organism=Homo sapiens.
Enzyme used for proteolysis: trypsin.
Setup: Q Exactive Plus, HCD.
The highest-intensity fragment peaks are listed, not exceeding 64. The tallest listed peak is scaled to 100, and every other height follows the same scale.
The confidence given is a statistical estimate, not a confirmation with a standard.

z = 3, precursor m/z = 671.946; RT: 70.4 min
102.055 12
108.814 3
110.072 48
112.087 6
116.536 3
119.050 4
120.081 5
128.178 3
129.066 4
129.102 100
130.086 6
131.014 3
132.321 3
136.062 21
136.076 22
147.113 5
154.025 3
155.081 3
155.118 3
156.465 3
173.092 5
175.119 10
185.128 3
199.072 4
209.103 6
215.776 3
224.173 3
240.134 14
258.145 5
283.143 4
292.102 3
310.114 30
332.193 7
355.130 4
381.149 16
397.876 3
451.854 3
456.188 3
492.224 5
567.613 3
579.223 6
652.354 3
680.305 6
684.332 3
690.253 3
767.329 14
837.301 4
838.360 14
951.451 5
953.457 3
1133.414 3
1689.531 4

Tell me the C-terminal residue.
Lysine (K).

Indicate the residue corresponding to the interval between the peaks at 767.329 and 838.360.
The peaks are 71.031 apart, matching alanine (A) with residue mass 71.037.

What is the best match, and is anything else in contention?
DGHAT[Phospho]DEEKLASTSC[Carbamidomethyl]GQK, 0.99

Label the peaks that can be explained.
147.113 y1, 332.193 y3, 492.224 y4, 680.305 y6, 767.329 y7, 838.360 y8, 951.451 y9, 310.114 b3, 381.149 b4, 129.102 y1-H2O, 130.086 y1-NH3, 258.145 y2-NH3, 292.102 b3-H2O, 579.223 b6-H3PO4, 837.301 b8-H3PO4, 102.055 E immonium, 110.072 H immonium